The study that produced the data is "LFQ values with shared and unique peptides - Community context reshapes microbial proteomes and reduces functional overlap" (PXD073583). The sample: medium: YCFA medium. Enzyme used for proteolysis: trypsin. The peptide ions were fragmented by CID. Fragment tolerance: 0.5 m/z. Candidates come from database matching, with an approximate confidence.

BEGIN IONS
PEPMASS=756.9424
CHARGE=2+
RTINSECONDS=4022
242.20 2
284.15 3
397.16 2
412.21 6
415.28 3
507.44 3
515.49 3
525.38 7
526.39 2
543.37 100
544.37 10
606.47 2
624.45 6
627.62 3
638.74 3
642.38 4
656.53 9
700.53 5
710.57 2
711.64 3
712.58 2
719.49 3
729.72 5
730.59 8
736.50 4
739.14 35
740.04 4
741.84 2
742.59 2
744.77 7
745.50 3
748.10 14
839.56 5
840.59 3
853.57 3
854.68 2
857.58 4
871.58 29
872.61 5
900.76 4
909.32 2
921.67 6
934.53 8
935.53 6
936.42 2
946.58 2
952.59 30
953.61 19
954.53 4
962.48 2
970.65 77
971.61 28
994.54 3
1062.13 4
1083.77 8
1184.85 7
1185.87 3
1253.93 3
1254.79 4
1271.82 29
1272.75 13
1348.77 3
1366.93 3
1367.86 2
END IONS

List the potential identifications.
IQSTIVNTIPLWK - firm

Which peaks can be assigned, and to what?
242.20 → b2
412.21 → b4-H2O
515.49 → a5
543.37 → y4 or b5
624.45 → b6-H2O
642.38 → b6
656.53 → y5
700.53 → y12^2
748.10 → precursor-H2O^2
839.56 → b8-H2O
853.57 → y7-H2O
857.58 → b8
871.58 → y7
872.61 → y7+i
952.59 → b9-H2O or y8-H2O
970.65 → y8
971.61 → y8+i
1083.77 → y9
1184.85 → y10
1185.87 → y10+i
1254.79 → y11-NH3
1271.82 → y11
1272.75 → y11+i
1348.77 → b12-H2O
1366.93 → b12
1367.86 → b12+i

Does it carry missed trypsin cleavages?
No.